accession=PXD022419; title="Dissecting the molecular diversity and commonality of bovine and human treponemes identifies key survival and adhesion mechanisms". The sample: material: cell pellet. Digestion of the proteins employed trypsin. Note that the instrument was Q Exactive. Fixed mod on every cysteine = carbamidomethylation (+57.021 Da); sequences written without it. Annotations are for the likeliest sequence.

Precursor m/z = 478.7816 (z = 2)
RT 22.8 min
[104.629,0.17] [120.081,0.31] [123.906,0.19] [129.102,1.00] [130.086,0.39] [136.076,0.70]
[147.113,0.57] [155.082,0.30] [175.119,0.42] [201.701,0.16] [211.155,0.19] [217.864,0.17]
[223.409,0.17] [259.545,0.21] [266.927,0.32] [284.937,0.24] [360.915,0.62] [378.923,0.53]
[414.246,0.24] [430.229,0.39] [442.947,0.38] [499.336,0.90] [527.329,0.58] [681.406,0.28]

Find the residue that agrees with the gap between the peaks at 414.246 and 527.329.
The two peaks differ by 113.083; this matches leucine or isoleucine (L/I), residue mass 113.084.

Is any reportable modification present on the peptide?
Modifications to report: none.

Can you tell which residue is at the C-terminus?
Lysine, i.e. K.

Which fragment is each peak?
y1-18	129.102
y1-17	130.086
y1	147.113
b4	414.246
y4	430.229
a5	499.336
b5	527.329
b7	681.406

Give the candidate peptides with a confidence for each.
RVTGLPGEK
How sure: secure, 98%